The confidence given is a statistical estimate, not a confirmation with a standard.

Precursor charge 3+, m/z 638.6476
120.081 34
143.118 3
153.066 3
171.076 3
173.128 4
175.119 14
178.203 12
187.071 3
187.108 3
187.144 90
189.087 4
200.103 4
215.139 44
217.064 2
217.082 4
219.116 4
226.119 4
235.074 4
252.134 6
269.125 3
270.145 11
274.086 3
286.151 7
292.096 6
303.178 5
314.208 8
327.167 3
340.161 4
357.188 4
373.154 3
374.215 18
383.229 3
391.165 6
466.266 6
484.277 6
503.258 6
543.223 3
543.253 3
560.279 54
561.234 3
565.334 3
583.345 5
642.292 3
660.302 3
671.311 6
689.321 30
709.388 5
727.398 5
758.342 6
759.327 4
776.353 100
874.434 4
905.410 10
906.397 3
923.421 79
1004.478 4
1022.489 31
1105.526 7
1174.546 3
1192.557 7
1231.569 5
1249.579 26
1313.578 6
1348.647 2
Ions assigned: 175.119 [y1 +R]; 303.178 [y2 +Q]; 374.215 [y3 +A]; 503.258 [y4 +E]; 252.134 [y4²⁺]; 560.279 [y5 +G]; 689.321 [y6 +E]; 776.353 [y7 +S]; 923.421 [y8 +F]; 1022.489 [y9 +V]; 1313.578 [y12 +GSM(+15.99)]; 215.139 [b2 +TL]; 314.208 [b3 +V]; 286.151 [y2-NH3]; 357.188 [y3-NH3]; 543.253 [y5-NH3]; 671.311 [y6-H2O]; 758.342 [y7-H2O]; 759.327 [y7-NH3]; 905.410 [y8-H2O]; 906.397 [y8-NH3]; 1004.478 [y9-H2O]; 1105.526 [y10-CH4SO]; 1192.557 [y11-CH4SO]; 1249.579 [y12-CH4SO]; 1348.647 [y13-CH4SO]; 383.229 [b4-H2O]; 484.277 [b5-H2O]; 583.345 [b6-H2O]; 727.398 [b8-H2O]; 874.434 [b9-H2O]; 187.144 [a2]; 171.076 [int ST-H2O]; 187.071 [int EG]; 187.108 [int VS]; 189.087 [int ST]; 200.103 [int AQ]; 217.064 [int SM(+15.99)-H2O]; 217.082 [int SE]; 235.074 [int SM(+15.99)]; 274.086 [int GSM(+15.99)-H2O]; 292.096 [int GSM(+15.99)]; 391.165 [int VGSM(+15.99)]; 120.081 [Imm-F]
Candidate peptides:
* TLVSTVGSM(+15.99)VFSEGEAQR (99%)
Chemical formula: C80H132N22O30S
Calculated monoisotopic mass: 1912.9200 Da
Precursor error: +0.5 ppm
Intensity explained: 88%
Backbone bonds with an ion: 12 of 17
Precursor neutral mass: 1912.921 Da
Stretches of unproven order: T1-L2, S4-V6, G7-M9

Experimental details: Sample organism: Mus musculus. Sample details: run type: fraction series; material: liver; genotype: Hlcs floxed; time: 24 h fasted; tmt mix: eGFP-injected control and iCre-injected Hlcs liver knockout; fraction: 23. Proteolysis: trypsin. The fragmentation method was HCD, and the measurements were made on Orbitrap Fusion Lumos.